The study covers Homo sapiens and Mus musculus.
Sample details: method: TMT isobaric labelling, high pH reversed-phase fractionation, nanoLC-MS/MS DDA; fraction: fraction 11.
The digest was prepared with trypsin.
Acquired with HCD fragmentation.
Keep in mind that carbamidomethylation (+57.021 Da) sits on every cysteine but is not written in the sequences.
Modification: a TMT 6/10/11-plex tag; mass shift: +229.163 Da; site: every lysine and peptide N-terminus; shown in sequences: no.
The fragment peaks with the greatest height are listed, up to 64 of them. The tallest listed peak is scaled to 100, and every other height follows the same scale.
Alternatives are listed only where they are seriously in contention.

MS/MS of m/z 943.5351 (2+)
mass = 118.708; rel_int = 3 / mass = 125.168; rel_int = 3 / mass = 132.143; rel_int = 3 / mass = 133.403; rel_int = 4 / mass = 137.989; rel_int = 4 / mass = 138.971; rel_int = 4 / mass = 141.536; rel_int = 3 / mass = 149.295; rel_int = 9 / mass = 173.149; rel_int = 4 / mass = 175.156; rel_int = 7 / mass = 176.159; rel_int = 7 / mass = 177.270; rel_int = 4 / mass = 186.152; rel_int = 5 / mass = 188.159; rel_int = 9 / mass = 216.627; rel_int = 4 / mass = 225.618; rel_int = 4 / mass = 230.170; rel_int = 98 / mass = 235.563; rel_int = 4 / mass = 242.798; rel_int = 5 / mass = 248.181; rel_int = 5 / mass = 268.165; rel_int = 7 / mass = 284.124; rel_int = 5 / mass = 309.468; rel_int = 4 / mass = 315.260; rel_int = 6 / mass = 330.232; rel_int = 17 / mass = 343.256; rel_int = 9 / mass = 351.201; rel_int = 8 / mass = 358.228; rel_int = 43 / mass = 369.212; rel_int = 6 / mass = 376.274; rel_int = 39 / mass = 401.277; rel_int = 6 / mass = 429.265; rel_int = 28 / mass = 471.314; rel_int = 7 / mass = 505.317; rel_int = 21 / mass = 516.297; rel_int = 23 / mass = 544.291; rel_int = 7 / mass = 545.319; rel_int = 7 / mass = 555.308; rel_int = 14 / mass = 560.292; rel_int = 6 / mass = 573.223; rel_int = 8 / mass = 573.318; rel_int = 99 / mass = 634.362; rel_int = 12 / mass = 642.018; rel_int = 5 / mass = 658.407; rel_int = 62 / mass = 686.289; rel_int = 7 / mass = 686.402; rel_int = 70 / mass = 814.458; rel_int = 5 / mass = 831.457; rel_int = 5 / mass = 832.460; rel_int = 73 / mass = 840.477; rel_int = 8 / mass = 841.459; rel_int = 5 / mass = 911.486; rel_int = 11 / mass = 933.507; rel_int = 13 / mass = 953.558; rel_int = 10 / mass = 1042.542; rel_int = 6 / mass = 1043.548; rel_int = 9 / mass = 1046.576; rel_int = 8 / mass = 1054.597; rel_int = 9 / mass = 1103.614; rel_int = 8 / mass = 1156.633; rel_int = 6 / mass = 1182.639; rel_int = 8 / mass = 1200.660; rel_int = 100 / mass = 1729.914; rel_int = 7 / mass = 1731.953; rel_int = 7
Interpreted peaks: y1 376.274, y2 505.317, y3 634.362, y5 832.460, y6 933.507, y8 1103.614, y9 1200.660, b1 358.228, b2 429.265, b3 516.297, b4 573.318, b5 686.402, b7 840.477, b8 953.558, b9 1054.597, b4-18 555.308, a1 330.232, a5 658.407, int(GIP) 268.165, int(PGLT) 369.212, tag ion 230.170
Putative peptide: QASGIPGLTPTEEK (0.99)
Elemental formula: C77[13C]8H142N18[15N]2O27
Mass error: -0.3 ppm
Matched intensity: 75%
Bonds covered: 12 of 13
Observed mass: 1885.056 Da
Residues the ladder does not order: P10-T11